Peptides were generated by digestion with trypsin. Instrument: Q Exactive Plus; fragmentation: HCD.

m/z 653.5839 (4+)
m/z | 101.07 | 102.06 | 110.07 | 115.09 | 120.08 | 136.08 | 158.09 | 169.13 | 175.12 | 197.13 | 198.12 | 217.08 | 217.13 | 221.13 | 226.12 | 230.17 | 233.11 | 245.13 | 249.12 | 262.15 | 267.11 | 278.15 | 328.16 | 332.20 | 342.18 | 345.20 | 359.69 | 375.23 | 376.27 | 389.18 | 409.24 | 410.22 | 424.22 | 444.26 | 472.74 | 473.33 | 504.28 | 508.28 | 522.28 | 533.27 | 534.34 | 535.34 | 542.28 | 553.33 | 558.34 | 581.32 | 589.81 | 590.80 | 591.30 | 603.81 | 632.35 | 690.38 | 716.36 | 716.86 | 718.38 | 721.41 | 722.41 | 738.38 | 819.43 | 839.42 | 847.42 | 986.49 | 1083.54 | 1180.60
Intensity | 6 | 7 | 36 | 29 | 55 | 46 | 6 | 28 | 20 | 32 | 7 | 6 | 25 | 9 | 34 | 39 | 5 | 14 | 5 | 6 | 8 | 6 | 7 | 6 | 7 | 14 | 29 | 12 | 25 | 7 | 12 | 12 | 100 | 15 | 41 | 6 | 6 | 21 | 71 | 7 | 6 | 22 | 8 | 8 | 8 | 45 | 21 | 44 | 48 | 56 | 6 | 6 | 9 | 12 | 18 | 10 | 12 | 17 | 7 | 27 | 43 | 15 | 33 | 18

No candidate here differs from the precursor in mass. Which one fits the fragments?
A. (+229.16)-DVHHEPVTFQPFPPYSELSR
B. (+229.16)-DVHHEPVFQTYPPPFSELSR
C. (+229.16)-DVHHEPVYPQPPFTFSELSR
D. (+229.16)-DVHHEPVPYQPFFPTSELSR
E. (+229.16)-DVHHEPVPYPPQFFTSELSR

Option C, (+229.16)-DVHHEPVYPQPPFTFSELSR. How many b and y ions does each candidate match? 14 for A, 15 for B, 23 for C, 19 for D and 16 for E.

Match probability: 99%
Peak identities: 175.12 is y1, 262.15 is y2, 375.23 is y3, 504.28 is y4, 591.30 is y5, 738.38 is y6, 839.42 is y7, 986.49 is y8, 1083.54 is y9, 542.28 is y9++, 1180.60 is y10, 590.80 is y10++, 345.20 is b1, 444.26 is b2, 581.32 is b3, 718.38 is b4, 359.69 is b4++, 847.42 is b5, 424.22 is b5++, 472.74 is b6++, 522.28 is b7++, 603.81 is b8++, 716.36 is b10++, 158.09 is y1-NH3, 533.27 is y9-H2O++, 553.33 is a3, 690.38 is a4, 819.43 is a5, 169.13 is internal-PV-CO, 197.13 is internal-PV, 198.12 is internal-PQ-CO, 217.08 is internal-SE, 217.13 is internal-PF-CO, 221.13 is internal-FT-CO, 226.12 is internal-PQ, 245.13 is internal-PF, 249.12 is internal-FT, 267.11 is internal-HE, 342.18 is internal-PPF, 389.18 is internal-YPQ, 101.07 is imm Q, 102.06 is imm E, 110.07 is imm H, 120.08 is imm F, 136.08 is imm Y, 230.17 is tag ion, 716.86 is b10++ isotope